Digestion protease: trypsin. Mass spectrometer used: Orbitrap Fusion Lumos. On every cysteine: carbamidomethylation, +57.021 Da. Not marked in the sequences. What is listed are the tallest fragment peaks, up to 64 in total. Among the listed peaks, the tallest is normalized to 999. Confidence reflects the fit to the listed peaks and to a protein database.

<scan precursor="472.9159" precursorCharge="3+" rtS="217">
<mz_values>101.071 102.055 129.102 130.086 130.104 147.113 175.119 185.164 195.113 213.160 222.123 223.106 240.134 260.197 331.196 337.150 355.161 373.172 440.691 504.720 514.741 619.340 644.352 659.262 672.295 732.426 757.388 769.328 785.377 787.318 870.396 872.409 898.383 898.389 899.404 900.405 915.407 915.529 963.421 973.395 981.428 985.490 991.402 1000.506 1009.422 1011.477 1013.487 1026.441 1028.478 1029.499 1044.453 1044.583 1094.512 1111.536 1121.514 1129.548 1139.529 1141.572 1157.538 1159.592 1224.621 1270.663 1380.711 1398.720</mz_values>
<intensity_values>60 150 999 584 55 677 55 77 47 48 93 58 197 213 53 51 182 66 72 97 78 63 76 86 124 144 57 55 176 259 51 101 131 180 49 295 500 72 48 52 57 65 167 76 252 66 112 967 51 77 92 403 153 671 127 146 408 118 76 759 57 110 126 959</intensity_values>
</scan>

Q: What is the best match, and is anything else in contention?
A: EKDEREEQLIK, very high, 99%

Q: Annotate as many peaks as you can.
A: 147.11 = y1 | 260.20 = y2 | 915.53 = y7 | 1044.58 = y8 | 1159.59 = y9 | 644.35 = y10(2+) | 373.17 = b3 | 1044.45 = b8 | 1157.54 = b9 | 129.10 = y1-H2O | 130.09 = y1-NH3 | 1141.57 = y9-H2O | 1270.66 = y10-NH3 | 240.13 = b2-H2O | 355.16 = b3-H2O | 898.39 = b7-H2O | 1026.44 = b8-H2O | 1139.53 = b9-H2O | 102.06 = a1 | 1129.55 = a9 | 101.07 = Imm-Q | 130.10 = y1-H2O isotope

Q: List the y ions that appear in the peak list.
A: y1, y2, y7, y8, y9 and y10.